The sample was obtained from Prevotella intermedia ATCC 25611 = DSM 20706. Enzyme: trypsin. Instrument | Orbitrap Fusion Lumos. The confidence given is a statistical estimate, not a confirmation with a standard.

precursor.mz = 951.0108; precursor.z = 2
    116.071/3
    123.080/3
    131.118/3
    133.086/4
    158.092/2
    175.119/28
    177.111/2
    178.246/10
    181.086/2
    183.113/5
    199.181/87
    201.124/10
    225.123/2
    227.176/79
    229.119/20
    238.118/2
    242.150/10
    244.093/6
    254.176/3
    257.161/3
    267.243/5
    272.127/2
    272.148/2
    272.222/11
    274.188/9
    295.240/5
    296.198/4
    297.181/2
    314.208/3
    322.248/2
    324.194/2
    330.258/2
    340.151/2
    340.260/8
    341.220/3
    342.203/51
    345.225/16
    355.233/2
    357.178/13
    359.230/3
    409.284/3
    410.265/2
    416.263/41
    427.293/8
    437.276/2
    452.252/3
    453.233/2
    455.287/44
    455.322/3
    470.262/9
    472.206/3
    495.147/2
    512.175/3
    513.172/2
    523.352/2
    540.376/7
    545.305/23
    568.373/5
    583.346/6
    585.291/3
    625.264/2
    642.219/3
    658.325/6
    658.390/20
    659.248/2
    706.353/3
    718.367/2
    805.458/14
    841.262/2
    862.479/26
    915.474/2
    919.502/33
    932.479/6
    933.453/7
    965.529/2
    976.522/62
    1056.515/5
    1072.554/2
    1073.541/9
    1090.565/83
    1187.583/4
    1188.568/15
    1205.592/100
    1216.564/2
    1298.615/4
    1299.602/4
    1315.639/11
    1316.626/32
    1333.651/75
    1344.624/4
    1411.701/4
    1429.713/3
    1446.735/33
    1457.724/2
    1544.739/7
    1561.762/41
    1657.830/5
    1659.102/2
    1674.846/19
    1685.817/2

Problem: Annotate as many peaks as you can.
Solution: y(1) +R at 175.119; y(2) +V at 274.188; y(3) +A at 345.225; y(4) +A at 416.263; y(5) +E at 545.305; y(6) +L at 658.390; y(7) +F at 805.458; y(8) +G at 862.479; y(9) +G at 919.502; y(10) +G at 976.522; y(11) +N at 1090.565; y(12) +D at 1205.592; y(13) +Q at 1333.651; y(14) +L at 1446.735; y(15) +D at 1561.762; y(16) +L at 1674.846; b(2) +LI at 227.176; b(3) +L at 340.260; b(4) +D at 455.287; b(5) +L at 568.373; y(1)-NH3 at 158.092; y(2)-NH3 at 257.161; y(11)-H2O at 1072.554; y(11)-NH3 at 1073.541; y(12)-H2O at 1187.583; y(12)-NH3 at 1188.568; y(13)-H2O at 1315.639; y(13)-NH3 at 1316.626; y(13)-H2O++ at 658.325; y(14)-NH3 at 1429.713; y(15)-NH3 at 1544.739; y(16)-NH3 at 1657.830; b(3)-H2O at 322.248; b(4)-H2O at 437.276; a(2) at 199.181; a(4) at 427.293; a(5) at 540.376; internal LD-CO at 201.124; internal LD at 229.119; internal LQ at 242.150; internal QD at 244.093; internal ILD at 342.203; internal DLQ at 357.178; internal LDLQ at 470.262; internal DLQD at 472.206

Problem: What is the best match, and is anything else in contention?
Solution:
1) LILDLQDNGGGFLEAAVR (almost certain)

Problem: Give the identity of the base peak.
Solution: The signal at m/z 1205.592 corresponds to y(12), namely the last 12 residues (DNGGGFLEAAVR), charge 1+.

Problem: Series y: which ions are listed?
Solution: y1, y2, y3, y4, y5, y6, y7, y8, y9, y10, y11, y12, y13, y14, y15 and y16.

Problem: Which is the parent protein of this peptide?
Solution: Peptidase S41 (CTM62_05900, A0A2D3L6Z6), residues 224 to 241; the same sequence is also encoded elsewhere (other genes: 11).